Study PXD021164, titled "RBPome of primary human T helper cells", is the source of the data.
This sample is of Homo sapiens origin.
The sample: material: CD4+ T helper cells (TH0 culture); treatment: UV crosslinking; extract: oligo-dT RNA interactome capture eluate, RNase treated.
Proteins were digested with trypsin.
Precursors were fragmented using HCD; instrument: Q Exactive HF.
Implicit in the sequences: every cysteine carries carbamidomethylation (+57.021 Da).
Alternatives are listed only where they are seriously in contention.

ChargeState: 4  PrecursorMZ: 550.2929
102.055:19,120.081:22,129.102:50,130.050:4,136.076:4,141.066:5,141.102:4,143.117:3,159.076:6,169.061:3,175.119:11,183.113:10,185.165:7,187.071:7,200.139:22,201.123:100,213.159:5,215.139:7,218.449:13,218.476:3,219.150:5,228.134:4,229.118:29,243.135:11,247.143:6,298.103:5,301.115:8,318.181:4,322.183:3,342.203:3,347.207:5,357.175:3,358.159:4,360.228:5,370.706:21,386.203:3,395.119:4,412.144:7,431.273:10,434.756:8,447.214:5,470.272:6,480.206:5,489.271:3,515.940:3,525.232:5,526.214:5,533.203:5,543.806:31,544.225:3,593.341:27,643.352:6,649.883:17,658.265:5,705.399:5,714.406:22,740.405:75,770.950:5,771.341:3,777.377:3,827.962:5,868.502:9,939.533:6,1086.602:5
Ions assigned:
- 175.12: y1
- 431.27: y3
- 643.35: y5
- 322.18: y5^2+
- 740.41: y6
- 370.71: y6^2+
- 868.50: y7
- 434.76: y7^2+
- 939.53: y8
- 470.27: y8^2+
- 1086.60: y9
- 543.81: y9^2+
- 593.34: y10^2+
- 649.88: y11^2+
- 714.41: y12^2+
- 770.95: y13^2+
- 827.96: y14^2+
- 229.12: b2
- 358.16: b3
- 544.23: b5
- 658.27: b6
- 705.40: y12-18^2+
- 526.21: b5-18
- 201.12: a2
- 159.08: internal EG-28
- 169.06: internal EG-18
- 185.17: internal IV-28
- 187.07: internal EG
- 200.14: internal AK
- 213.16: internal IV
- 215.14: internal LE-28
- 219.15: internal VF-28
- 228.13: internal NI
- 243.14: internal LE
- 247.14: internal VF
- 301.12: internal GEN
- 318.18: internal VFA
- 342.20: internal EIV
- 347.21: internal FAK
- 357.18: internal ENI
- 360.23: internal IVF
- 489.27: internal EIVF
- 102.06: imm E
- 120.08: imm F
Best match: DLEGENIEIVFAKPPDQKR
Reliability: secure, 99%
PTMs: none | Molecular formula: C97H156N26O32 | Calculated mass: 2197.1379 Da | Mass error: +2.1 ppm | Cleavages seen: 14 of 18 | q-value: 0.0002 | Taxon: Homo sapiens | Order not fixed by the main ion series: D1-L2, G4-E5, P15-D16, Q17-K18